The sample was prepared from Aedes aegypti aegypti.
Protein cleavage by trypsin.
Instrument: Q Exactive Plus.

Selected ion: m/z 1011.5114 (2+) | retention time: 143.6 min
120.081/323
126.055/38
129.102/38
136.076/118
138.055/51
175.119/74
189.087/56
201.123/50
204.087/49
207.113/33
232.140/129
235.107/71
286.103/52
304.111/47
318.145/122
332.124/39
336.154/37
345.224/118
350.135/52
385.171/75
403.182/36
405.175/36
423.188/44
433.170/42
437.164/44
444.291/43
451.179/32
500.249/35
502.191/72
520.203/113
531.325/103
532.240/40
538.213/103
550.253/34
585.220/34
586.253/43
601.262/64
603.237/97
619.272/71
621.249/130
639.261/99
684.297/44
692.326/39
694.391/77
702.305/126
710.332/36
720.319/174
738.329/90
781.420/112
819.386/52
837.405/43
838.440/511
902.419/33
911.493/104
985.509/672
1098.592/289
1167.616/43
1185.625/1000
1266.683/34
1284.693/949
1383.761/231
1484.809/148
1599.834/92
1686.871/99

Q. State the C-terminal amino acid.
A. Arginine [R].

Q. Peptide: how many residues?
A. It contains 19 residues.

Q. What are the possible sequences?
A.
#1 TSFSDTVVSLFGSYSVLGR 0.99

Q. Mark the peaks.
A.
m/z 175.119: y1
m/z 232.140: y2
m/z 345.224: y3
m/z 444.291: y4
m/z 531.325: y5
m/z 694.391: y6
m/z 781.420: y7
m/z 838.440: y8
m/z 985.509: y9
m/z 1098.592: y10
m/z 1185.625: y11
m/z 1284.693: y12
m/z 1383.761: y13
m/z 1484.809: y14
m/z 1599.834: y15
m/z 1686.871: y16
m/z 189.087: b2
m/z 336.154: b3
m/z 423.188: b4
m/z 538.213: b5
m/z 639.261: b6
m/z 738.329: b7
m/z 837.405: b8
m/z 1167.616: y11-H2O
m/z 1266.683: y12-H2O
m/z 318.145: b3-H2O
m/z 405.175: b4-H2O
m/z 520.203: b5-H2O
m/z 621.249: b6-H2O
m/z 720.319: b7-H2O
m/z 819.386: b8-H2O
m/z 710.332: a7
m/z 201.123: TV internal
m/z 207.113: SF-CO internal
m/z 235.107: SF internal
m/z 286.103: SDT-H2O internal
m/z 304.111: SDT internal
m/z 332.124: FSD-H2O internal
m/z 350.135: FSD internal
m/z 403.182: SDTV internal
m/z 437.164: SFSD internal
m/z 451.179: FSDT internal
m/z 120.081: imm F
m/z 136.076: imm Y

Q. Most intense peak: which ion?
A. m/z 1185.625 is y11: the last 11 residues (SLFGSYSVLGR), charge 1+.

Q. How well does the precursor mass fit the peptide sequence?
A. Compared with the calculated m/z (1011.5126), the error amounts to -1.1 ppm.

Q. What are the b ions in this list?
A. b2, b3, b4, b5, b6, b7 and b8.

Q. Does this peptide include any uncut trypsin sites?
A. No missed sites.